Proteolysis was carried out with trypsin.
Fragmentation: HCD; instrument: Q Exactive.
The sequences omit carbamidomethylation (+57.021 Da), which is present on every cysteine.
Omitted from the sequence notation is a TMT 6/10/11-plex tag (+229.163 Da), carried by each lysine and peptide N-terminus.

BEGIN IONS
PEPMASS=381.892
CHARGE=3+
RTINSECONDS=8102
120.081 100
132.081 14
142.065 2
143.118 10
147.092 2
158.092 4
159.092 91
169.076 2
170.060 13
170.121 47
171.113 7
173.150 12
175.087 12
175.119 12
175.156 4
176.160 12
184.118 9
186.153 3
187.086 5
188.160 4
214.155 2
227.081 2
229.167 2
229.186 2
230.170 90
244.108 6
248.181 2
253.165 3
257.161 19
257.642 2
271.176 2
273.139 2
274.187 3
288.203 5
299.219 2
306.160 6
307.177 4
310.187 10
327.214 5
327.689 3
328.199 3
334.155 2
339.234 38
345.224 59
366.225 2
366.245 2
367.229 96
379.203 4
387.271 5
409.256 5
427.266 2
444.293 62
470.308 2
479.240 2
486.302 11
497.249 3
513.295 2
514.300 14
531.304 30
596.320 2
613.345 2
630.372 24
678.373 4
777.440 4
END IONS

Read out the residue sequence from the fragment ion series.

The precursor sits at m/z 381.892 with charge 3+, so the neutral mass is 1142.654 Da.

y ladder as read from the C-terminus, with water plus a proton (19.018) as the base:
y2 274.187: +255.169 = maybe R + V; order not shown
y3 387.271: +113.084 = L/I
y4 444.293: +57.022 = G
y5 630.372: +186.079 = W
y6 777.440: +147.068 = F
Whole peptide (MH+) minus the last y ion: 366.22 = H with the terminal +229.16

Here is the b series, read from the N-terminus and starting from a proton (1.007):
b1 367.229: +366.222 = H with the terminal +229.16
b2 514.300: +147.071 = F

Reading, N- to C-terminus: HFWGL(255.169 Da) (unresolved stretches are given as masses). L stands for leucine or isoleucine, which have the same mass.

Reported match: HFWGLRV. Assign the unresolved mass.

The gap of 255.169 is RV, calculated 255.170.
Calculated mass 1142.655 Da; observed 1142.654 Da.

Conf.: 98%
Assigned peaks: y(2) at 274.187 | y(3) at 387.271 | y(4) at 444.293 | y(5) at 630.372 | y(6) at 777.440 | b(1) at 367.229 | b(1)(2+) at 184.118 | b(2) at 514.300 | b(4)(2+) at 379.203 | y(2)-17 at 257.161 | y(4)-17 at 427.266 | y(5)-17 at 613.345 | y(5)-17(2+) at 307.177 | a(1) at 339.234 | a(2) at 486.302 | int(GL-28) at 143.118 | int(GL) at 171.113 | int(WG) at 244.108 | int(FW-28) at 306.160 | int(GLR) at 327.214 | int(FW) at 334.155 | int(WGLR) at 513.295 | immonium F at 120.081 | immonium W at 159.092 | intact tag at 230.170